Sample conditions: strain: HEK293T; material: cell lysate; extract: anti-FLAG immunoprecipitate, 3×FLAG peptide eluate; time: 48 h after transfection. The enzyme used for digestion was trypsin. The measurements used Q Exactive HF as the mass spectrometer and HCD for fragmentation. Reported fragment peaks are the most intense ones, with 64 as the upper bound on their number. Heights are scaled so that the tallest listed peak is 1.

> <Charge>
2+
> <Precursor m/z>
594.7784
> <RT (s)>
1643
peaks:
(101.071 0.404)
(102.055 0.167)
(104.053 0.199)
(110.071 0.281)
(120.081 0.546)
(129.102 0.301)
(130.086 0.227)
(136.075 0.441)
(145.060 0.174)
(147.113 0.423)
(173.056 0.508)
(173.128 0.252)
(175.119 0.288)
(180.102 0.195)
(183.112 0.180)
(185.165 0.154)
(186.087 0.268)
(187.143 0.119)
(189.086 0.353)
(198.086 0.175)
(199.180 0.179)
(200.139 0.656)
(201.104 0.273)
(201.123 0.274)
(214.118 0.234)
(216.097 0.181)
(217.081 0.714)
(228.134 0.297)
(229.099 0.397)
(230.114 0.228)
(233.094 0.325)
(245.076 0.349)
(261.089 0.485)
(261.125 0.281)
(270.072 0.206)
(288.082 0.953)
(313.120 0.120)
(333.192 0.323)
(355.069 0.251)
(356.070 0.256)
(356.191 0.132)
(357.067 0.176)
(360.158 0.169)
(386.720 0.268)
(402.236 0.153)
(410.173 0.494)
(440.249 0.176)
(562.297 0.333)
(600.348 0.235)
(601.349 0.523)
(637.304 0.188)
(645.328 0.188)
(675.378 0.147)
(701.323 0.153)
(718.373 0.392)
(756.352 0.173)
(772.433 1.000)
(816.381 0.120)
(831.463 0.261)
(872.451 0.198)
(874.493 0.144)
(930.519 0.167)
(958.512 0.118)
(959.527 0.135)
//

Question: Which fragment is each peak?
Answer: y1+ (147.11), y2+ (333.19), y4+ (562.30), y5+ (675.38), y6+ (772.43), y6++ (386.72), b2+ (173.06), b3+ (288.08), y1-H2O+ (129.10), y1-NH3+ (130.09), b3-H2O+ (270.07), a2+ (145.06), int PLTQ (440.25), imm. Q (101.07), imm. E (102.06)

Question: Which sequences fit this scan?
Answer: {"DGDEPLTQWK": "confident"}

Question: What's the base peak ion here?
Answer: m/z 772.433 corresponds to y6+, i.e. the last 6 residues (PLTQWK), charge 1+.

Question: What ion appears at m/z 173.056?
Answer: Assignment for m/z 173.056: b2+, i.e. the first 2 residues (DG), charge 1+.

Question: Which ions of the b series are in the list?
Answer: b2 and b3.

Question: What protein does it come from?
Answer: Spindlin-3 (SPIN3, Q5JUX0), residues 60 to 69.